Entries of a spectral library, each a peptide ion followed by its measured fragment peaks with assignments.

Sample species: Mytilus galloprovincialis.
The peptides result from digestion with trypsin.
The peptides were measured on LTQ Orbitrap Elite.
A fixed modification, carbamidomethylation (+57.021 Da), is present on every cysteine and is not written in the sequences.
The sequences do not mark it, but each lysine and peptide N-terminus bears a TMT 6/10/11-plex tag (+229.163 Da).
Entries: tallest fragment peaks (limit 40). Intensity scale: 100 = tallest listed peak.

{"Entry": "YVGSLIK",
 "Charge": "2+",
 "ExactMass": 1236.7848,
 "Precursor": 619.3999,
 "peaks": [[110.071, 16], [136.075, 4, "imm. Y"], [173.149, 3], [175.119, 4], [188.159, 5], [230.170, 72, "cleaved tag"], [251.247, 73], [257.255, 80], [261.268, 100], [351.310, 3], [365.238, 11, "a1+"], [376.275, 26, "y1+"], [393.233, 24, "b1+"], [464.305, 4, "a2+"], [489.360, 10, "y2+"], [492.299, 7, "b2+"], [549.322, 8, "b3+"], [602.444, 5, "y3+"], [636.354, 22, "b4+"], [670.846, 3], [689.474, 8, "y4+"], [721.441, 9, "a5+"], [729.488, 3], [746.497, 29, "y5+"], [749.440, 18, "b5+"], [784.148, 3], [835.427, 4], [845.566, 24, "y6+"], [862.523, 10, "b6+"], [872.884, 3], [880.536, 5], [1008.627, 8], [1079.666, 15], [1080.662, 78], [1082.676, 9], [1083.679, 10], [1084.150, 3], [1084.663, 6], [1127.583, 4], [1138.070, 4]]}
Estimated confidence: very strong, 98%

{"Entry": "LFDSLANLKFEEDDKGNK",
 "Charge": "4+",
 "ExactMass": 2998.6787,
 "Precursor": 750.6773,
 "peaks": [[120.081, 5, "imm. F"], [155.126, 4], [230.170, 48, "cleaved tag"], [253.241, 70], [255.261, 71], [259.274, 100], [343.253, 14, "b1+"], [376.275, 9, "y1+"], [489.362, 9], [547.340, 7, "y3+"], [604.387, 4], [605.348, 10, "b3+"], [692.383, 8, "b4+"], [733.429, 10], [747.468, 6], [777.468, 5, "a5+"], [805.463, 6, "b5+"], [811.152, 4], [846.510, 10], [876.501, 14, "b6+"], [990.544, 17, "b7+"], [999.535, 4], [1010.299, 4], [1019.618, 5, "y5+"], [1045.607, 12], [1090.630, 9], [1130.132, 4], [1203.708, 4], [1252.969, 5], [1257.026, 4], [1342.740, 7], [1344.747, 6], [1383.286, 4], [1383.679, 5], [1415.985, 6], [1451.801, 7], [1486.531, 4], [1534.911, 4], [1909.953, 6], [1995.419, 6]]}
Estimated confidence: very strong, 99%

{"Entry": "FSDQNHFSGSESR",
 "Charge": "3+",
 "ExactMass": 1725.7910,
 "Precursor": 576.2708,
 "peaks": [[101.071, 4, "imm. Q"], [102.055, 5, "imm. E"], [110.071, 100, "imm. H"], [120.081, 19, "imm. F"], [158.093, 6, "y1-NH3+"], [175.119, 12, "y1+"], [214.119, 7], [230.171, 29, "cleaved tag"], [245.125, 9, "y2-NH3+"], [251.248, 32], [253.242, 31], [257.140, 5], [257.256, 44], [259.275, 49], [262.151, 21, "y2+"], [274.104, 5, "int GSE"], [343.126, 4], [376.276, 22], [377.239, 8, "b1+"], [403.157, 7], [447.314, 31], [464.271, 8, "b2+"], [535.249, 11, "y5+"], [579.299, 56, "b3+"], [594.382, 39], [596.324, 10], [622.280, 58, "y6+"], [665.419, 30], [679.362, 10, "a4+"], [707.358, 43, "b4+"], [751.339, 6, "y7-H2O+"], [769.349, 58, "y7+"], [776.379, 9], [779.333, 4], [793.406, 23, "a5+"], [794.462, 6], [821.401, 54, "b5+"], [851.483, 8], [906.404, 7, "y8+"], [938.517, 14]]}
Estimated confidence: very strong, 99%